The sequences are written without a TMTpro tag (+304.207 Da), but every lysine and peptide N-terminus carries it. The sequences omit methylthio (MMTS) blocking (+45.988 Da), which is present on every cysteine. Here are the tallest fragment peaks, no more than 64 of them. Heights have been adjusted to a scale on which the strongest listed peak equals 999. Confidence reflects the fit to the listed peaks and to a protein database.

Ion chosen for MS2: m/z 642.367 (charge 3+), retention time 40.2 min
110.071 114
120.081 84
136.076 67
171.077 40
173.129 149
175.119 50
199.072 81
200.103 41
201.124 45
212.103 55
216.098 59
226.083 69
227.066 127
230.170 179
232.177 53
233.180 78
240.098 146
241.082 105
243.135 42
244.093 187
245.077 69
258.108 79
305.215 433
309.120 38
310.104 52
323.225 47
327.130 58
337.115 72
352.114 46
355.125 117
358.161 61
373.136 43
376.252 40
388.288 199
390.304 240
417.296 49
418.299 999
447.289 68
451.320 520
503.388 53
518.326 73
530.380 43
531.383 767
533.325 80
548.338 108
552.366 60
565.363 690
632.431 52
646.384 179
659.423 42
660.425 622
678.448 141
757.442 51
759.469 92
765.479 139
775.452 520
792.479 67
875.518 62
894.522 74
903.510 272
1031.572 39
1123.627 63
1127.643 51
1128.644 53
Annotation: 173.129 is int(SL-CO), 201.124 is int(SL), 216.098 is int(DQ-CO), 227.066 is int(ED-H2O), 240.098 is int(QE-H2O), 243.135 is int(IE), 244.093 is int(DQ), 245.077 is int(ED), 258.108 is int(QE), 305.215 is tag ion, 355.125 is int(EDQ-H2O), 358.161 is int(IED), 373.136 is int(EDQ), 390.304 is a1, 418.299 is b1, 451.320 is y1, 503.388 is a2, 531.383 is b2, 548.338 is y2-NH3, 565.363 is y2, 632.431 is a3, 660.425 is b3, 678.448 is y3, 757.442 is b4-H2O, 765.479 is y4, 775.452 is b4, 875.518 is a5, 894.522 is y5, 903.510 is b5, 1031.572 is b6
Suggested sequence: IIEDQQESLNK 90%
Theoretical neutral mass: 1924.0763 Da | Intensity explained: 74% | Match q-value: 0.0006 | Source protein: Lupus La protein (SSB, P05455) | Measured neutral mass: 1924.079 Da

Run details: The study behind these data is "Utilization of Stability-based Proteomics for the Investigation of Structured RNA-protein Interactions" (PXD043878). The sample material stems from Homo sapiens. The sample: strain: LNCaP; material: nuclear lysate. Digestion protease: trypsin. Which instrument and fragmentation? Orbitrap Exploris 480 and HCD.